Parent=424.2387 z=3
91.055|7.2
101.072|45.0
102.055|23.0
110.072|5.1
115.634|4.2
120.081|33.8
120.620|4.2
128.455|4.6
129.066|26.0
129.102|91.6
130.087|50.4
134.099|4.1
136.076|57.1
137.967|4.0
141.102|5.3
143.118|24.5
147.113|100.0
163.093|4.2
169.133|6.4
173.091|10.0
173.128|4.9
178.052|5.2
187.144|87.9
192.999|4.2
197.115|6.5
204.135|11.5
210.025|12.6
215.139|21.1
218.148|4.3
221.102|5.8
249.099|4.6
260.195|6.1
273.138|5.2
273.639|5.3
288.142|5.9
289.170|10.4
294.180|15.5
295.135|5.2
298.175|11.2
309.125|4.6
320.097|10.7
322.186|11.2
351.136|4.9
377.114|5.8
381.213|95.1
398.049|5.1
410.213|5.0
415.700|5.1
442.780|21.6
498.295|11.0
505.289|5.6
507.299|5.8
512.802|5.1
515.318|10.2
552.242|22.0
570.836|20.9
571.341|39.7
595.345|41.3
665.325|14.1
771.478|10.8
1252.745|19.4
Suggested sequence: GAEELAK(cam)PATVK
Estimated probability: 70%
What each peak is: a2 = 101.07, imm E = 102.06, b2 = 129.07, y1-H2O = 129.10, y1-NH3 = 130.09, y1 = 147.11, y8²⁺ = 442.78, y5-NH3 = 498.30, y9²⁺ = 507.30, y5 = 515.32, y7 = 771.48

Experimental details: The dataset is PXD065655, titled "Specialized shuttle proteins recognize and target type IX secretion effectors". The sample material stems from Flavobacterium johnsoniae. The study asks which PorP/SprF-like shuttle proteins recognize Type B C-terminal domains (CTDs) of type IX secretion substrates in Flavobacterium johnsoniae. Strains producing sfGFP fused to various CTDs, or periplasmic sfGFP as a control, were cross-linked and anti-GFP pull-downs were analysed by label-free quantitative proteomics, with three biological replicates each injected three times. Sample details: strain: CJ1827 (streptomycin-resistant derivative of ATCC 17061); material: cell lysate; medium: Casitone Yeast Extract (CYE); extract: anti-GFP co-immunoprecipitation after DSSO cross-linking. Protease: trypsin. Mass spectrometer: Q Exactive Plus. Multiply charged fragments may be listed at their singly charged m/z, since the data were charge-deconvoluted.